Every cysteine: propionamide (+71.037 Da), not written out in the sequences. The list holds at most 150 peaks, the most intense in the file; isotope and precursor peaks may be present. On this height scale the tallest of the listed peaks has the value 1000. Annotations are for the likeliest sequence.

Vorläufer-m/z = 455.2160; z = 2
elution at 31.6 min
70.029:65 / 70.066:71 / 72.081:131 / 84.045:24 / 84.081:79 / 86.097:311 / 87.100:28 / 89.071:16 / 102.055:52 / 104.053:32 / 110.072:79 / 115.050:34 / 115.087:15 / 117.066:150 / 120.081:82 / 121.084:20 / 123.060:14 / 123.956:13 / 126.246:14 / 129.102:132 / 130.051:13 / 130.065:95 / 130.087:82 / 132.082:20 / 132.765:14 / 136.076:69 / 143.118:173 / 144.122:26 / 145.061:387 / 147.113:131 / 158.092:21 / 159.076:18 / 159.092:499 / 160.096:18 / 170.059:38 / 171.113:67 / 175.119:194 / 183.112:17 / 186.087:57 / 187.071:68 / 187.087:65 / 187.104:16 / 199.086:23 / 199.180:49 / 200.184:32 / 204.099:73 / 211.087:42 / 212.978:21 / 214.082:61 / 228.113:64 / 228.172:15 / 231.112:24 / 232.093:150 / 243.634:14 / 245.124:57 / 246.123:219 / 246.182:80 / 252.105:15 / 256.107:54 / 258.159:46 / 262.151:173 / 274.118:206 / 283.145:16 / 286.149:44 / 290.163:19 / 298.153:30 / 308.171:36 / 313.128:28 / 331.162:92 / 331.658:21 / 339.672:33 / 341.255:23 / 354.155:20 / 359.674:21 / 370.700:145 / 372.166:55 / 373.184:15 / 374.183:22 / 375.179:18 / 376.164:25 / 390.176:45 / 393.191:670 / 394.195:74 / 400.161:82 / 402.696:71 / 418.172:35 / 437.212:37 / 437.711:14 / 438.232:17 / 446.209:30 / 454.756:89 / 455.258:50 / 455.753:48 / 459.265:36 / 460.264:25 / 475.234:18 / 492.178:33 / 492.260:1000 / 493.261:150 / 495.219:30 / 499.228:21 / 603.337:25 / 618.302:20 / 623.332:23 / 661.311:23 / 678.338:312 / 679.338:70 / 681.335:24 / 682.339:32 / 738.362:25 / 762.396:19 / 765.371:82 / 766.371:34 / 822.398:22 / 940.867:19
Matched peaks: 72.081 -> Imm-V; 104.053 -> Imm-M; 117.066 -> a2; 145.061 -> b2; 158.092 -> y1-NH3; 159.092 -> Imm-W; 160.096 -> Imm-W iso1; 175.119 -> y1; 204.099 -> a3; 214.082 -> b3-H2O; 232.093 -> b3; 245.124 -> y2-NH3; 246.123 -> internal-SW-CO; 256.107 -> internal-SW-H2O; 262.151 -> y2; 274.118 -> internal-SW; 331.162 -> y5-NH3++; 339.672 -> y5++; 374.183 -> y6-H2O++; 375.179 -> y3-H2O; 376.164 -> y3-NH3; 390.176 -> a4; 393.191 -> y3; 394.195 -> y3 iso1; 400.161 -> b4-H2O; 402.696 -> y7-H2O++; 418.172 -> b4; 446.209 -> parent-H2O++; 475.234 -> y4-NH3; 492.260 -> y4; 493.261 -> y4 iso1; 499.228 -> b5-H2O; 661.311 -> y5-NH3; 678.338 -> y5; 679.338 -> y5 iso1; 765.371 -> y6; 766.371 -> y6 iso1; 822.398 -> y7
Rank 1: SGSWVMSR (prob. 0.99)
Precursor error: +0.0 ppm; Intensity explained: 61%; Order taken from the database: none

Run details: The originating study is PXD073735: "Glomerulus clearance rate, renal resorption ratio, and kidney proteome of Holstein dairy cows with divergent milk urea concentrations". Material from Bos taurus was analysed. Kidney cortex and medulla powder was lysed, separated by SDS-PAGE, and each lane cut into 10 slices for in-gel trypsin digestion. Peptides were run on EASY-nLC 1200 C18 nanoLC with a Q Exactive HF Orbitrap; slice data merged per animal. Sample conditions: strain: German Holstein; material: kidney cortex and medulla; medium: total mixed ration, 15% crude protein. The protein sample was treated with trypsin for digestion. MS/MS acquired on Q Exactive HF.